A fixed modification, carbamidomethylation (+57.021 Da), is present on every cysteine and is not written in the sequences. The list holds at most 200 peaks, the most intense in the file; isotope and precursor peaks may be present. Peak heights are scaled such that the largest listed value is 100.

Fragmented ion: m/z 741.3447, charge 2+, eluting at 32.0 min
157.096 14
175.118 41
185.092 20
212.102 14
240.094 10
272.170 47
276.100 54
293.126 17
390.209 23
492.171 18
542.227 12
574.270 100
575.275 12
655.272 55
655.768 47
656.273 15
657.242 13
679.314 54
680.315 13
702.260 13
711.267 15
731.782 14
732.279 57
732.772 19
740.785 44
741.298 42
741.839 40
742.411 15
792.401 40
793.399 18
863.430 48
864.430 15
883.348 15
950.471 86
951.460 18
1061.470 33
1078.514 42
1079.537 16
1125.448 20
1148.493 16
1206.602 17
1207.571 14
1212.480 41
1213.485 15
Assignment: AGM(+15.99)QQSAISW(+15.99)GTGR [favoured]
Neutral mass: 1480.675 Da
What each peak is:
574.270 → y5-H2O
950.471 → y9
276.100 → b3
679.314 → y6
863.430 → y8
1078.514 → y10
175.118 → y1
792.401 → y7
390.209 → y4
793.399 → y7 iso1
1206.602 → y11
864.430 → y8 iso1
212.102 → b3-CH4SO
680.315 → y6 iso1
575.275 → y5-H2O iso1

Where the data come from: Digestion protease: trypsin. The instrument was Q Exactive.